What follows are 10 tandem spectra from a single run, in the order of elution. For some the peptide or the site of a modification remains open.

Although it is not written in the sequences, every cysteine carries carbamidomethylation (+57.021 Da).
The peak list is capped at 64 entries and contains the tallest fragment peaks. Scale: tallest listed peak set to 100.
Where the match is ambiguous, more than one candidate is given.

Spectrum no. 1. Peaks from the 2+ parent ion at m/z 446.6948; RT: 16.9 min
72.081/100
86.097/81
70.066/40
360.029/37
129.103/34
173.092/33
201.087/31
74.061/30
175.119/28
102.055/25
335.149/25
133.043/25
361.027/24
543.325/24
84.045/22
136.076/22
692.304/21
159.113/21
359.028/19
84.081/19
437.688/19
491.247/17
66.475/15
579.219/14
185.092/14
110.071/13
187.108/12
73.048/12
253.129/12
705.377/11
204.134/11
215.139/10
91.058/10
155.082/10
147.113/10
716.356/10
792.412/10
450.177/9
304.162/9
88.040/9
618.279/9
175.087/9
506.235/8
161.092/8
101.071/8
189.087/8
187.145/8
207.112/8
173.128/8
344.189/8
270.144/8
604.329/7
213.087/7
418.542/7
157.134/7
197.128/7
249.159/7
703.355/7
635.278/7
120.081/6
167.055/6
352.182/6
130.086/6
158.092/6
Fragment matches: 84.05 Imm-E-H2O | 86.10 Imm-L/I | 88.04 Imm-D | 102.06 Imm-E | 133.04 Imm-C(cam) | 158.09 y1-NH3 | 173.09 a2 | 175.12 y1 | 201.09 b2 | 335.15 y2 | 437.69 prec-H2O 2+ | 450.18 y3 | 579.22 y4 | 692.30 y5
Possible sequences: {"AELEDCR": "85%"}
Formula: C34H57N11O15S | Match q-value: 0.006 | Species: Giardia intestinalis | Precursor neutral mass: 891.375 Da

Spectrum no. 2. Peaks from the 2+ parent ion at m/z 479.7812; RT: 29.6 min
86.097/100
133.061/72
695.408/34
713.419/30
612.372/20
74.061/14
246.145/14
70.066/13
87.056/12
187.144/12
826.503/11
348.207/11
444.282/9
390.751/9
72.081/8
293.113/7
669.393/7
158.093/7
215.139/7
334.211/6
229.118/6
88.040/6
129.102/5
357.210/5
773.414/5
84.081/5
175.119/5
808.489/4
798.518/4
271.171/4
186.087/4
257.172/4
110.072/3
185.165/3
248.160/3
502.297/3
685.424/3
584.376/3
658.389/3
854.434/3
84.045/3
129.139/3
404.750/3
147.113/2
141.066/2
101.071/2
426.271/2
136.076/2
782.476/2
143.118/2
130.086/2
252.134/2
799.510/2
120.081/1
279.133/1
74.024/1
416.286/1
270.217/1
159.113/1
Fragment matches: no ion series assigned
Possible sequences: none found
Precursor neutral mass: 957.548 Da

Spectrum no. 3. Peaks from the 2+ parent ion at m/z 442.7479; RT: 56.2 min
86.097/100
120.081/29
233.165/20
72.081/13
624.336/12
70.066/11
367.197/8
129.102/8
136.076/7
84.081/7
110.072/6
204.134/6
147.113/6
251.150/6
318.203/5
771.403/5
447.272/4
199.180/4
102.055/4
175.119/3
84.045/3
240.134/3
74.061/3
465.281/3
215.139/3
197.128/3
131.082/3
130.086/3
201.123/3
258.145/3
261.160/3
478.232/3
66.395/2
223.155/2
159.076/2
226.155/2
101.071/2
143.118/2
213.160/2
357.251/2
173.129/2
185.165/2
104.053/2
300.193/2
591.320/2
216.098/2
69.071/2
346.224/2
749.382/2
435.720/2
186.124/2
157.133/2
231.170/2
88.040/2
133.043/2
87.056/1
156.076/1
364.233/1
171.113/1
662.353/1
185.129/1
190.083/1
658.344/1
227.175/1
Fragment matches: 84.08 Imm-K-NH3 | 86.10 Imm-L/I | 120.08 Imm-F | 129.10 y1-H2O | 130.09 y1-NH3 | 136.08 Imm-Y | 147.11 y1 | 173.13 int SI-CO | 186.12 y2-H2O | 201.12 int SI | 204.13 y2 | 233.17 a2 | 240.13 int GSI-H2O | 258.15 int GSI | 261.16 b2 | 367.20 y3 | 624.34 y6 | 771.40 y7
Possible sequences: {"LFGSIYGK": "75%"}
Precursor neutral mass: 883.481 Da

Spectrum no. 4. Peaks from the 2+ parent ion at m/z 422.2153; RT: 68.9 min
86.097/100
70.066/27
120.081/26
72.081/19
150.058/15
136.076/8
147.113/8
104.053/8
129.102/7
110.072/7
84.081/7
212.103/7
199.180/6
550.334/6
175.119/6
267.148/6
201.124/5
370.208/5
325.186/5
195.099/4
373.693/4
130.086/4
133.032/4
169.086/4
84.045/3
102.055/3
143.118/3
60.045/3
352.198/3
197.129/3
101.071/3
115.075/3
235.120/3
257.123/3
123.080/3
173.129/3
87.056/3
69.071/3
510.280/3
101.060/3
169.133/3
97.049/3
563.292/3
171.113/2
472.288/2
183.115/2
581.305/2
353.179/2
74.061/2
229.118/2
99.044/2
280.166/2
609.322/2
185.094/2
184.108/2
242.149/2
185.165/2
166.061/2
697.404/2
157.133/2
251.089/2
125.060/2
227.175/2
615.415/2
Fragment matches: no ion series assigned
Possible sequences: none found
Precursor neutral mass: 842.416 Da

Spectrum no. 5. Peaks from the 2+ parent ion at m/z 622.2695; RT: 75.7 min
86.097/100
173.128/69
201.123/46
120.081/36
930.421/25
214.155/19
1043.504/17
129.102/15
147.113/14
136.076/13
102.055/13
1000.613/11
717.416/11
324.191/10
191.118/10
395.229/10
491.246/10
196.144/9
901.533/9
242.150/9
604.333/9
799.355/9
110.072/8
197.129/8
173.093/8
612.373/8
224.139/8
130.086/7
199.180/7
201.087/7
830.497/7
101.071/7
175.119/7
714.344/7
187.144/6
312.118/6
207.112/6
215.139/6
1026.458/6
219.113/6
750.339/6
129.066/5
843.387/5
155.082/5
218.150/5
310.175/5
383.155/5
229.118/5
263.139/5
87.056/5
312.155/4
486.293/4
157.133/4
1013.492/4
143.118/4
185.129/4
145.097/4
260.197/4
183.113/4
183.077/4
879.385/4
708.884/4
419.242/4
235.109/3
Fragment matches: no ion series assigned
Possible sequences: unassigned
Precursor neutral mass: 1242.524 Da

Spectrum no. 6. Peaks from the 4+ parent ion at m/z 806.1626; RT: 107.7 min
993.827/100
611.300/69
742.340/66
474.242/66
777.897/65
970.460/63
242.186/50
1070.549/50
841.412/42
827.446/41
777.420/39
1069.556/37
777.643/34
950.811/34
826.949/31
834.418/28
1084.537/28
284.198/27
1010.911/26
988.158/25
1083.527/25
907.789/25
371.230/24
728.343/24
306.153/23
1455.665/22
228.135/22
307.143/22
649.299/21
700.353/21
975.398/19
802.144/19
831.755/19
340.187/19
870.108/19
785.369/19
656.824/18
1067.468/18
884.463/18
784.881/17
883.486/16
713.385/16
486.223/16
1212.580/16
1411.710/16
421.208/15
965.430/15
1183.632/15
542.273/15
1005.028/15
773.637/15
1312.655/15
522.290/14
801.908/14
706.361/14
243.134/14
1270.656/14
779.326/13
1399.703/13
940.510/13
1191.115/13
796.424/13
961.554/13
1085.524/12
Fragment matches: no ion series assigned
Possible sequences: no peptide assigned
Precursor neutral mass: 3220.621 Da

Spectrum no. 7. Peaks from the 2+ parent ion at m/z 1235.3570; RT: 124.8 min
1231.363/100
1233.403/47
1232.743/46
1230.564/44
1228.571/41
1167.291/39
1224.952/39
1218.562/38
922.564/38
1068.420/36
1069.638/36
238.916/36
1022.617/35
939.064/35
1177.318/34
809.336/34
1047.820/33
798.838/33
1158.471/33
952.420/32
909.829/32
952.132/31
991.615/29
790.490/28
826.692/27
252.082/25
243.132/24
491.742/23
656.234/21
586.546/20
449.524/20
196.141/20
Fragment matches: no ion series assigned
Possible sequences: no peptide assigned
Precursor neutral mass: 2468.699 Da

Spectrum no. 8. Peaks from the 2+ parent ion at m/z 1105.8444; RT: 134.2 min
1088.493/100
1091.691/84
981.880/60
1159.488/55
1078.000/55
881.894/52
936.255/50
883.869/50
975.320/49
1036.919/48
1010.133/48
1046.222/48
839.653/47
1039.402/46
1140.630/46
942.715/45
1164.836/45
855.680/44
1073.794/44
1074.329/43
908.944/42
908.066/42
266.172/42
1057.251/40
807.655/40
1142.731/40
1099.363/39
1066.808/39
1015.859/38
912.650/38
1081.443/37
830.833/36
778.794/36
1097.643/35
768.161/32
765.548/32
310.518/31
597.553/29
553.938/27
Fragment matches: no ion series assigned
Possible sequences: unknown
Precursor neutral mass: 2209.674 Da

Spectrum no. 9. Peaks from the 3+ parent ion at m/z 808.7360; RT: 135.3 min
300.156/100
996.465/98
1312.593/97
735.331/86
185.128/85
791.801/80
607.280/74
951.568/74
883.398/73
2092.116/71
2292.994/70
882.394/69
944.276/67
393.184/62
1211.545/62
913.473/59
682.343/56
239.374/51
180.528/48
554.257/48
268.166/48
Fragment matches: 268.17 b3-H2O | 300.16 int IGE | 393.18 y3 | 607.28 y5 | 1211.55 y10 | 1312.59 y11
Possible sequences: {"ATIGEIVSDILTSQNFQDVMDK": "90%"}
Formula: C104H170N26O38S | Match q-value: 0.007 | Species: Giardia intestinalis | Precursor neutral mass: 2423.186 Da

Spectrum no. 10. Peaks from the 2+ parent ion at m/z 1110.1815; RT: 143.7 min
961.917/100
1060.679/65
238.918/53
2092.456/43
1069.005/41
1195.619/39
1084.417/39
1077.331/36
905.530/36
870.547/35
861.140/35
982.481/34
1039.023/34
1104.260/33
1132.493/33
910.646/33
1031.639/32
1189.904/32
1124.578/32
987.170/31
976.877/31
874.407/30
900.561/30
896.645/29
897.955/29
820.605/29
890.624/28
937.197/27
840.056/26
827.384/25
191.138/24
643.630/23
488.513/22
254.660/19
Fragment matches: no ion series assigned
Possible sequences: unassigned
Precursor neutral mass: 2218.348 Da

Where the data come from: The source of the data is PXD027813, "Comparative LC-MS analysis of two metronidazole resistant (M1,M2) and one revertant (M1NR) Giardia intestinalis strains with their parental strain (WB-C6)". organism=Giardia lamblia ATCC 50803. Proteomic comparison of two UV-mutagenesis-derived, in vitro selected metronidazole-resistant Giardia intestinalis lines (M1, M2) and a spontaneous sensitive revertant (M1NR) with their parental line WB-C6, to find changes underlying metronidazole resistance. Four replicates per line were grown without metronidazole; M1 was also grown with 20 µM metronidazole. Experimental condition: material: trophozoite cells; medium: TYI-S-33; strain: WB-C6; genotype: parental, metronidazole sensitive. The proteins underwent trypsin digestion. Spectra from Q Exactive Plus, fragmentation method HCD.